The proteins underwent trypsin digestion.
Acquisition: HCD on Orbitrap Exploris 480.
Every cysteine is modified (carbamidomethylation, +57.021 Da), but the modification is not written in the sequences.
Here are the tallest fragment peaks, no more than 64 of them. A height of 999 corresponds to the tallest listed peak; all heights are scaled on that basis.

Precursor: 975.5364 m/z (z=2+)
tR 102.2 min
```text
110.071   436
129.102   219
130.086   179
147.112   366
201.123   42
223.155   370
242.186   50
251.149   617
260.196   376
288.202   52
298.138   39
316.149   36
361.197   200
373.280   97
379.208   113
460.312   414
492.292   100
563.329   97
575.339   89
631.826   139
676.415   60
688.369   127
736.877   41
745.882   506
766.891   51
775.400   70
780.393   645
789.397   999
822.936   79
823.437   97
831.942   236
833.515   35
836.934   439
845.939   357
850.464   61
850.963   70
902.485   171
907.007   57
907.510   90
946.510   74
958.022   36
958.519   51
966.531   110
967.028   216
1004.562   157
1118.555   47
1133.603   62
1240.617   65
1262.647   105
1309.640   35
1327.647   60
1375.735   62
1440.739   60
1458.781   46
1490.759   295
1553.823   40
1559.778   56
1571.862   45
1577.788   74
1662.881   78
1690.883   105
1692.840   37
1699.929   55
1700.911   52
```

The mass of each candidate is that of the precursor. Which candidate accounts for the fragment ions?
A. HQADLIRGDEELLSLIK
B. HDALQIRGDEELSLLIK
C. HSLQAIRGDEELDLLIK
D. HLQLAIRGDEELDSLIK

D, HLQLAIRGDEELDSLIK. Counting the matched b and y ions gives 12 for A, 9 for B, 9 for C and 30 for D.

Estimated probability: 99%
Annotated peaks: 110.071 = immonium H, 129.102 = y(1)-H2O, 130.086 = y(1)-NH3, 147.112 = y(1), 201.123 = int(SL), 223.155 = a(2), 242.186 = y(2)-H2O, 251.149 = b(2), 260.196 = y(2), 298.138 = int(LDS-H2O), 316.149 = int(LDS), 361.197 = b(3)-H2O, 373.280 = y(3), 379.208 = b(3), 460.312 = y(4), 492.292 = b(4), 563.329 = b(5), 575.339 = y(5), 631.826 = b(11)²⁺, 676.415 = b(6), 688.369 = b(12)²⁺, 736.877 = b(13)-H2O²⁺, 745.882 = b(13)²⁺, 780.393 = b(14)-H2O²⁺, 789.397 = b(14)²⁺, 836.934 = b(15)-H2O²⁺, 845.939 = b(15)²⁺, 850.464 = y(15)²⁺, 850.963 = y(15)²⁺ iso1, 902.485 = b(16)²⁺, 907.007 = y(16)²⁺, 907.510 = y(16)²⁺ iso1, 946.510 = y(8), 966.531 = parent-H2O²⁺, 967.028 = parent-NH3²⁺, 1004.562 = b(9), 1118.555 = y(10), 1133.603 = b(10), 1262.647 = b(11), 1375.735 = b(12), 1458.781 = y(13), 1490.759 = b(13), 1559.778 = b(14)-H2O, 1571.862 = y(14), 1577.788 = b(14), 1662.881 = a(15), 1690.883 = b(15), 1699.929 = y(15)